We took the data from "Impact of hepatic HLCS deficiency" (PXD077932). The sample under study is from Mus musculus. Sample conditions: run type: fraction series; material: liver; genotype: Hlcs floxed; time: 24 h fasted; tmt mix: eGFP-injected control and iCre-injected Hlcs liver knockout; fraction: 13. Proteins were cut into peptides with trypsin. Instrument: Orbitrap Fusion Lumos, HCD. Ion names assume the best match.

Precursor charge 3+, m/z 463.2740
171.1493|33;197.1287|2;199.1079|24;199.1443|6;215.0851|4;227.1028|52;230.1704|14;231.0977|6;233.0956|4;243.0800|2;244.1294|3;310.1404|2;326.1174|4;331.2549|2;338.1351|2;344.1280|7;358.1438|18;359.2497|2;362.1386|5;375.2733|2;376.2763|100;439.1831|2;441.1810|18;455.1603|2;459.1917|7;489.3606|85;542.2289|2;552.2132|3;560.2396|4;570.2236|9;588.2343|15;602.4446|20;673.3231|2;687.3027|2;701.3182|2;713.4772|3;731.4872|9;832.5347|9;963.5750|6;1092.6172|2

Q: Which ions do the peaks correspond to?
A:
376.28 y1 +K[TMT6plex]
489.36 y2 +L
602.44 y3 +I
731.49 y4 +E
832.53 y5 +T
963.58 y6 +M
1092.62 y7 +E
199.14 b2 +VV
359.25 y1-NH3
713.48 y4-H2O
171.15 a2
197.13 int. VP
199.11 int. PE-CO
215.09 int. MT-H2O
227.10 int. PE
231.10 int. TE
233.10 int. MT
344.13 int. EMT-H2O
358.14 int. PEM
362.14 int. EMT
459.19 int. PEMT
588.23 int. PEMTE
701.32 int. PEMTEI
230.17 whole tag

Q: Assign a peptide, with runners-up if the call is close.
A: VVPEMTEILK[TMT6plex]
Est. probability: 99%

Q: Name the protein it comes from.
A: Electron transfer flavoprotein subunit alpha, mitochondrial (Etfa, Q99LC5), residues 322 to 331.

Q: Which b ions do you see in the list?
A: b2.

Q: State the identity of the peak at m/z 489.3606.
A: m/z 489.3606 is identified as y2, representing the last 2 residues (LK), charge 1+.